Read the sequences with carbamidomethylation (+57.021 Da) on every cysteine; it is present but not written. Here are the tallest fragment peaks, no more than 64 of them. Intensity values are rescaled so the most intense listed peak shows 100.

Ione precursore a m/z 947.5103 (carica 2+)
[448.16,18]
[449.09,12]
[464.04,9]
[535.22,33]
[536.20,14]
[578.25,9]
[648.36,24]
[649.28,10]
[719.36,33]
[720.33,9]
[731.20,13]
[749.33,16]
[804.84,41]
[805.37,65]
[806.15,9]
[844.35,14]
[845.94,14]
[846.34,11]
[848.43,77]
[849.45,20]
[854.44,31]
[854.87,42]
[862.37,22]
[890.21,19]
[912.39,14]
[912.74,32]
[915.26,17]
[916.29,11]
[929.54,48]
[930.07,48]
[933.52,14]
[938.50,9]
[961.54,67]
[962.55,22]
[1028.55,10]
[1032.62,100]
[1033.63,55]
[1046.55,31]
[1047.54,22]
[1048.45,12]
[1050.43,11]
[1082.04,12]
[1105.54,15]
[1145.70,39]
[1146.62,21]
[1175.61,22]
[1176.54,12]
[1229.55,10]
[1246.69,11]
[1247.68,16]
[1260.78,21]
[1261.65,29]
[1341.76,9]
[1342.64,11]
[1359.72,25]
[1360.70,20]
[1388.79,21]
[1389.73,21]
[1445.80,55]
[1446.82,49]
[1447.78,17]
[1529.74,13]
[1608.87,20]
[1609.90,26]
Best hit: SVVYGQDIAIEALSTSIK (high, 99%)
PTMs: none | Chemical formula: C84H140N20O29 | Monoisotopic mass: 1893.0095 Da | Precursor mass error: -1.8 ppm | Intensity explained: 67% | Bond coverage: 13 of 17 | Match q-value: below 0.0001 | Measured neutral mass: 1893.006 Da | Residues the ladder does not order: S1-V2, T15-K18
Ion assignments: 448.16: y4 | 535.22: y5 | 536.20: y5+i | 648.36: y6 | 649.28: y6+i | 719.36: y7 | 720.33: y7+i | 749.33: b7 | 805.37: y15(2+) | 844.35: b8-H2O | 848.43: y8 | 849.45: y8+i | 854.87: y16(2+) | 862.37: b8 | 933.52: b9 | 938.50: prec-H2O(2+) | 961.54: y9 | 962.55: y9+i | 1028.55: b10-H2O | 1032.62: y10 | 1033.63: y10+i | 1046.55: b10 | 1047.54: b10+i | 1145.70: y11 | 1146.62: y11+i | 1175.61: b11 | 1176.54: b11+i | 1229.55: b12-NH3 | 1246.69: b12 | 1260.78: y12 | 1341.76: b13-H2O | 1342.64: b13-NH3 | 1359.72: b13 | 1360.70: b13+i | 1388.79: y13 | 1389.73: y13+i | 1445.80: y14 | 1529.74: b15-H2O | 1608.87: y15

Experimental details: Species sampled: Rhizobium cf. leguminosarum. Conditions of this sample: material: whole cell lysate; treatment: sulfoquinovose. Digestion: trypsin. The instrument in this experiment was LTQ Orbitrap Elite; ions were fragmented by CID. Fragment m/z values are accurate only to about 0.5.